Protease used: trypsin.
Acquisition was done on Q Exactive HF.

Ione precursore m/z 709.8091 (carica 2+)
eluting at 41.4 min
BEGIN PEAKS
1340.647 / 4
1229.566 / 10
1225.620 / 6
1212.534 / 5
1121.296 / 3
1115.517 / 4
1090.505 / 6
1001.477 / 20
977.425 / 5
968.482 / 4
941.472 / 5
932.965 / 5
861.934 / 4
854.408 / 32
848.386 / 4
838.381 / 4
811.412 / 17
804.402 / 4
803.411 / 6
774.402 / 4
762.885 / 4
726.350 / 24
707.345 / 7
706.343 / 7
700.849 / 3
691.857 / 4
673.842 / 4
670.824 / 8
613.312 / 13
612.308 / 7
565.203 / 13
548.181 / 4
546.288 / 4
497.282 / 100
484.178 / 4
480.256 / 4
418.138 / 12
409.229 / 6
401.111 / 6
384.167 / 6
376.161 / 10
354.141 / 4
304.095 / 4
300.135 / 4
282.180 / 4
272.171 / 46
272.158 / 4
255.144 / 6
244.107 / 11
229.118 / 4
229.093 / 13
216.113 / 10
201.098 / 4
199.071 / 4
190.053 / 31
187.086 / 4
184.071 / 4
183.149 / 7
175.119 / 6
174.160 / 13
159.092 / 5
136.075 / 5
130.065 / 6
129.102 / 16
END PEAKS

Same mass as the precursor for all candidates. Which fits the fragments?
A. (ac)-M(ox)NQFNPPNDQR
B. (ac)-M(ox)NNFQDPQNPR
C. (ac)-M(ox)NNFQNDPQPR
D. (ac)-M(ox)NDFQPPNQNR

Answer C: (ac)-M(ox)NNFQNDPQPR. Matched b and y fragment ions: 6 for A, 11 for B, 13 for C and 5 for D.

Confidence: 0.99
Labelled peaks:
| m/z | ion |
|---|---|
| 497.28 | y4 |
| 272.17 | y2 |
| 854.41 | y7 |
| 190.05 | b1 |
| 726.35 | y6 |
| 1001.48 | y8 |
| 229.09 | int NN |
| 565.20 | b4 |
| 418.14 | b3 |
| 1229.57 | y10 |
| 376.16 | int NNF |
| 612.31 | y5 |
| 401.11 | b3-NH3 |
| 255.14 | y2-NH3 |
| 175.12 | y1 |
| 1212.53 | y10-NH3 |
| 480.26 | y4-NH3 |
| 1115.52 | y9 |
| 201.10 | int NN-CO |
| 354.14 | b3-CH4SO |
| 548.18 | b4-NH3 |
| 304.10 | b2 |